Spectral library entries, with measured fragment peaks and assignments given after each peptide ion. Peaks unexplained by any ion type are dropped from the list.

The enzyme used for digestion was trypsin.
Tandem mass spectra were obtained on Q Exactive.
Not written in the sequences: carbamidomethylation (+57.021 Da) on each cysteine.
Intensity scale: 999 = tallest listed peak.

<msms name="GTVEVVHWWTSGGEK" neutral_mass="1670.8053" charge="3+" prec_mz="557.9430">
<x>110.072 129.102 130.086 131.081 141.066 147.113 159.076 159.091 173.128 201.123 229.118 237.135 240.134 258.145 296.152 324.144 328.186 333.174 336.202 390.198 465.247 477.230 544.251 578.278 593.785 643.314 698.835 707.840 764.356 950.436 1087.492</x>
<ab>999 309 207 460 194 316 411 313 250 559 733 278 314 114 116 234 232 110 183 230 168 374 649 515 155 118 188 251 759 928 362</ab>
<ion>"immonium H" "y1-18" "y1-17" "a2" "b2-18" "y1" "b2" "immonium W" "TV-28 internal" "TV internal" "VE internal" "VH internal" "b3-18" "b3" "HW-28 internal" "HW internal" "VEV internal" "y3" "VVH internal" "y4" "EVVH internal" "y5" "y9^2+" "y6" "y10^2+" "y11^2+" "b13^2+" "y12^2+" "y7" "y8" "y9"</ion>
</msms>
Chance of being right: 0.99

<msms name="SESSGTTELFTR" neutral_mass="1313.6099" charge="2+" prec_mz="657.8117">
<x>102.055 147.076 157.060 159.075 175.070 175.119 189.086 199.071 217.081 231.096 259.139 276.165 286.103 304.114 333.140 344.179 373.133 406.206 423.235 425.224 430.156 453.735 497.249 536.317 541.263 665.359 748.395 766.405 867.453 906.461 924.476 1011.507 1080.519 1098.539</x>
<ab>57 102 67 21 71 154 999 30 856 24 25 124 163 113 18 22 60 29 208 18 17 73 20 339 16 252 19 403 225 73 581 478 130 840</ab>
<ion>"immonium E" "SS-28 internal" "SS-18 internal" "GT internal" "SS internal" "y1" "a2" "b2-18" "b2" "TE internal" "y2-17" "y2" "b3-18" "b3" "SSGT internal" "TEL internal" "b4-18" "y3-17" "y3" "y7-18^2+" "b5-18" "y8-18^2+" "y9-18^2+" "y4" "y10-17^2+" "y5" "y6-18" "y6" "y7" "y8-18" "y8" "y9" "y10-18" "y10"</ion>
</msms>
Chance of being right: 0.99

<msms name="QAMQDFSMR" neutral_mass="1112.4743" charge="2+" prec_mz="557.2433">
<x>101.071 104.053 112.086 120.081 158.092 172.107 175.119 182.092 183.076 191.084 200.103 219.079 235.107 244.093 260.107 289.133 306.159 313.132 314.116 331.142 375.133 376.165 383.170 393.190 441.187 523.235 540.258 548.238 637.279 655.285 765.337 766.317 783.344 897.353 914.382 985.420</x>
<ab>271 952 34 250 126 354 474 615 75 29 242 31 40 149 154 117 170 119 247 142 103 81 100 387 44 33 999 504 29 780 77 447 661 31 705 217</ab>
<ion>"a1" "immonium M" "immonium R-17" "immonium F" "y1-17" "a2" "y1" "b2-18" "b2-17" "SM-28 internal" "b2" "SM internal" "FS internal" "QD internal" "MQ internal" "y2-17" "y2" "b3-18" "b3-17" "b3" "MQD internal" "y3-17" "y6-18^2+" "y3" "b4-18" "y4-17" "y4" "precursor-18^2+" "y5-18" "y5" "y6-18" "y6-17" "y6" "y7-17" "y7" "y8"</ion>
</msms>
Chance of being right: 0.99